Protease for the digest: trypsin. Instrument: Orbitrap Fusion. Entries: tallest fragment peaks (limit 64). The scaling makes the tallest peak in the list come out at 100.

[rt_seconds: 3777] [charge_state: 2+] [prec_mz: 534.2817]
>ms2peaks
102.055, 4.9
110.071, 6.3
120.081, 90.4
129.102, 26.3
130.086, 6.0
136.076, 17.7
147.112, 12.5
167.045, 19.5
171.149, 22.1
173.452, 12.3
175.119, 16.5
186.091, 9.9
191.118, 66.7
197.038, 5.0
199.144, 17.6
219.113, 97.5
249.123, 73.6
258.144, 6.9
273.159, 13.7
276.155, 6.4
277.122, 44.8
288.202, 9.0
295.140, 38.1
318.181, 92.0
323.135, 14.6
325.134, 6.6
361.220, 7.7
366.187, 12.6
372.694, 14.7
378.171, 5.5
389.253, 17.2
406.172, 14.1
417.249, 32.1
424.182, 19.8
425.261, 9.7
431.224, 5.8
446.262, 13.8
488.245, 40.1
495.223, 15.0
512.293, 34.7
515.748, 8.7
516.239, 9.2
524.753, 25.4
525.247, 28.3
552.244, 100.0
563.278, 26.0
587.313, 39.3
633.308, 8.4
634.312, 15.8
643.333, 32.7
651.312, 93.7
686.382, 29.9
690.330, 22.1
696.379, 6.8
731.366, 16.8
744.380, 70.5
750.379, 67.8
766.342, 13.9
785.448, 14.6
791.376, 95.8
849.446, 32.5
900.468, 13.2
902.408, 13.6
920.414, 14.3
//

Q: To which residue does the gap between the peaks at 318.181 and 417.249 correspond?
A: Difference 99.068, in line with valine (V) (residue mass 99.068).

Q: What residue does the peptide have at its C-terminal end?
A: Residue: lysine (K).

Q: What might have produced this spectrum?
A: AFVVVGGGSM[Oxidation]K - 99%

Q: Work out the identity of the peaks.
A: 147.112 = y1, 495.223 = y5, 552.244 = y6, 651.312 = y7, 750.379 = y8, 849.446 = y9, 219.113 = b2, 318.181 = b3, 417.249 = b4, 129.102 = y1-H2O, 130.086 = y1-NH3, 277.122 = y2-NH3, 431.224 = y5-CH4SO, 488.245 = y6-CH4SO, 587.313 = y7-CH4SO, 686.382 = y8-CH4SO, 785.448 = y9-CH4SO, 191.118 = a2, 389.253 = a4, 171.149 = internal VV-CO, 199.144 = internal VV, 120.081 = imm(F)

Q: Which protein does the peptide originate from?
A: Alcohol dehydrogenase class IV (ABID13_000477, A0A3E2VK13, Enterocloster citroniae), residues 27 to 37 (not unique: other genes encoding it, 1).

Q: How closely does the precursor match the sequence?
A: Compared with the calculated m/z (534.2813), the error amounts to +0.7 ppm.

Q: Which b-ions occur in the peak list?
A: b2, b3 and b4.